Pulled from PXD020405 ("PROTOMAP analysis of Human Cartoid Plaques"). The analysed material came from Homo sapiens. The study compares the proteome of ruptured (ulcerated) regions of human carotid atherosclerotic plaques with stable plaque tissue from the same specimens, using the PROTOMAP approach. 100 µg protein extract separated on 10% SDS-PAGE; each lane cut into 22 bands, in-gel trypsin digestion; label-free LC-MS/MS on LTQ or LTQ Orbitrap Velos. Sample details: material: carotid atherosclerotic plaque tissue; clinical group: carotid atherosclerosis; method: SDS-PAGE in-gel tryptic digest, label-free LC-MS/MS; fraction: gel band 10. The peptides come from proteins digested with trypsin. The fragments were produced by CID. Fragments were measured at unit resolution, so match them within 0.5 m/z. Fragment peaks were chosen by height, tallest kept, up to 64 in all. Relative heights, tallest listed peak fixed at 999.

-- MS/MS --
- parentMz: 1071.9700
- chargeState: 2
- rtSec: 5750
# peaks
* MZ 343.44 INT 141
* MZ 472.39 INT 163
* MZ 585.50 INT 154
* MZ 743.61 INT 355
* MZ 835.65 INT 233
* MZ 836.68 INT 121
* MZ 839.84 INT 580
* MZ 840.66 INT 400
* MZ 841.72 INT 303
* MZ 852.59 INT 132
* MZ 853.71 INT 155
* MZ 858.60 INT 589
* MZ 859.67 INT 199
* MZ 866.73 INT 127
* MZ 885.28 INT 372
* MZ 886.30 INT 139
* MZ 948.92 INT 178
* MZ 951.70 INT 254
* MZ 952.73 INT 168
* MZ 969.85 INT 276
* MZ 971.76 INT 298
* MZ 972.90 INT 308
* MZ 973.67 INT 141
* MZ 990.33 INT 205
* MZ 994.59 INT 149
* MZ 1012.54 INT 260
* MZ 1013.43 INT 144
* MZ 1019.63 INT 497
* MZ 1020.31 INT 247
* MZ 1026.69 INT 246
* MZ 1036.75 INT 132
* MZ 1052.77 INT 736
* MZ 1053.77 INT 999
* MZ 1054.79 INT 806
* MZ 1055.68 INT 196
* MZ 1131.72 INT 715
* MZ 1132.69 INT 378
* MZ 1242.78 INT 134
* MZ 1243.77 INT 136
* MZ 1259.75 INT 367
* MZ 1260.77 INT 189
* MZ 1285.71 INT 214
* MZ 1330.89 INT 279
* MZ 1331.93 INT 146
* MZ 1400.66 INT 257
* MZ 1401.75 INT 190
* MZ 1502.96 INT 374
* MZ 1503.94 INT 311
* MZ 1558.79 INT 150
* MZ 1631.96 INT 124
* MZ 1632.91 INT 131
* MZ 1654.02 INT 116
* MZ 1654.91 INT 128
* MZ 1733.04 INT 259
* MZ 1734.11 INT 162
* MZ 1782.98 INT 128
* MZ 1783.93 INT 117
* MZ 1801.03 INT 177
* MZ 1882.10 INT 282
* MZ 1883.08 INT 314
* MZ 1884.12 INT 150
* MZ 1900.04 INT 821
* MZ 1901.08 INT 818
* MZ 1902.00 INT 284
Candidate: C(+57.02)SYTED(+57.02)AQC(+57.02)IDGTIEVPK [leaning, 75%]; C(+57.02)SYTE(+57.02)DAQC(+57.02)IDGTIEVPK [doubtful, 10%]
Positional isomers that this scan does not fully resolve.
Protein match: Beta-2-glycoprotein 1 (APOH, P02749)
Position in protein: 307-324
Neutral mass: 2141.925 Da
Explained peaks (best match):
343.44,y3
472.39,y4
585.50,y5
743.61,y7
858.60,y8
971.76,y9
1131.72,y10
1259.75,y11
1330.89,y12
1502.96,y13
1631.96,y14
1733.04,y15
948.92,y16++
1012.54,b8
1285.71,b10
1400.66,b11
1558.79,b13
1900.04,b16
1242.78,y11-NH3
994.59,b8-H2O
859.67,y8 iso1
1013.43,b8 iso1
1132.69,y10 iso1
1260.77,y11 iso1
1331.93,y12 iso1
1401.75,b11 iso1
1503.94,y13 iso1
1632.91,y14 iso1
1734.11,y15 iso1
1901.08,b16 iso1